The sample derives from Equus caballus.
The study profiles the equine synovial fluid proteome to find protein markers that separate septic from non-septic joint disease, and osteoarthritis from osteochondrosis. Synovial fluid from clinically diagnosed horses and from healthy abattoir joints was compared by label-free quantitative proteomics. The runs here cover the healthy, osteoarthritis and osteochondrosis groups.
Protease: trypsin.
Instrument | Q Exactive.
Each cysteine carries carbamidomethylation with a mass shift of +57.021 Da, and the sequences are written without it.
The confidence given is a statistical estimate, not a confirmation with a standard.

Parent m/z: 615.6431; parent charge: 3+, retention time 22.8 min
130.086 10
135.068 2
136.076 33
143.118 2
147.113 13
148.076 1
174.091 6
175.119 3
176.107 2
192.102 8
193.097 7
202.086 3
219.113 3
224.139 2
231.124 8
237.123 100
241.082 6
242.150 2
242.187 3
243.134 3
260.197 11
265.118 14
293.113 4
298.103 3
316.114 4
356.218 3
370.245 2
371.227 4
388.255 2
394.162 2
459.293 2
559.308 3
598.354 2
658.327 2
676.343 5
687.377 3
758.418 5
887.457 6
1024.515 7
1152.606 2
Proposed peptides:
1) TYEEGLKHEANNAQLK | very high, 99%
Elemental formula: C79H125N23O28 | Calculated monoisotopic mass: 1843.9064 Da | Intensity explained: 76% | Cleavages seen: 11 of 15 | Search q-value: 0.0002 | Source protein: Stress-induced-phosphoprotein 1 (STIP1, F7E1X2) | Species: Equus caballus | Measured neutral mass: 1843.907 Da
Annotation:
| m/z | ion |
|---|---|
| 130.086 | y1-NH3 |
| 136.076 | imm. Y |
| 147.113 | y1 |
| 237.123 | a2 |
| 242.150 | internal QL |
| 242.187 | y2-H2O |
| 260.197 | y2 |
| 265.118 | b2 |
| 293.113 | internal YE |
| 298.103 | internal EEG-H2O |
| 316.114 | internal EEG |
| 370.245 | y3-H2O |
| 371.227 | y3-NH3 |
| 388.255 | y3 |
| 394.162 | b3 |
| 459.293 | y4 |
| 687.377 | y6 |
| 758.418 | y7 |
| 887.457 | y8 |
| 1024.515 | y9 |
| 1152.606 | y10 |